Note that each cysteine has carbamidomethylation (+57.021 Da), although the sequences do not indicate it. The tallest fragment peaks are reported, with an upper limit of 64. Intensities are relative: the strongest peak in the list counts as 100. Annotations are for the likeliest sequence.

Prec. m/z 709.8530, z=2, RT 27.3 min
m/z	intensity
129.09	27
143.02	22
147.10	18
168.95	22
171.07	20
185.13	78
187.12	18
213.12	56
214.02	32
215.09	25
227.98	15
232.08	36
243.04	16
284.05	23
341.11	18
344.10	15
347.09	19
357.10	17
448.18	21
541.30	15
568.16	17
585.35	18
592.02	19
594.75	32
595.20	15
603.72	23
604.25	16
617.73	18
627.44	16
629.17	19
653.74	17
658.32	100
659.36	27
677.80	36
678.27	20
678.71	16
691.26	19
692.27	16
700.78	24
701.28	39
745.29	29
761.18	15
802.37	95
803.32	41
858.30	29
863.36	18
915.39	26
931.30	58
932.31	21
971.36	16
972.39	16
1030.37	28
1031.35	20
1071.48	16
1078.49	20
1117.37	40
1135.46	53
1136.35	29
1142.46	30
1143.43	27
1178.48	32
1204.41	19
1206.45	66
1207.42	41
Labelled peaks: 232.08 = y2+ +GR; 347.09 = y3+ +D; 448.18 = y4+ +T; 658.32 = y6+ +PL; 745.29 = y7+ +S; 802.37 = y8+ +G; 931.30 = y9+ +E; 1078.49 = y10+ +M(ox); 1135.46 = y11+ +G; 568.16 = y11++; 1206.45 = y12+ +A; 603.72 = y12++; 213.12 = b2+ +IV; 284.05 = b3+ +A; 341.11 = b4+ +G; 761.18 = b8+; 858.30 = b9+ +P; 971.36 = b10+ +L; 185.13 = a2+; 701.28 = p-H2O++; 659.36 = y6+ 13C; 803.32 = y8+ 13C; 932.31 = y9+ 13C; 1136.35 = y11+ 13C; 1207.42 = y12+ 13C
Top candidate: IVAGM(ox)EGSPLTDGR, 99%
Formula: C58H99N17O22S; Calculated monoisotopic mass: 1417.6871 Da; Error: +3.0 ppm; Intensity explained: 54%; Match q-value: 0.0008

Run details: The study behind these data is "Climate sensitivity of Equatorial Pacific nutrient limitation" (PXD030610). Proteins were proteolysed with trypsin. MS instrument: Orbitrap Fusion. Fragments were measured at unit resolution, so match them within 0.5 m/z.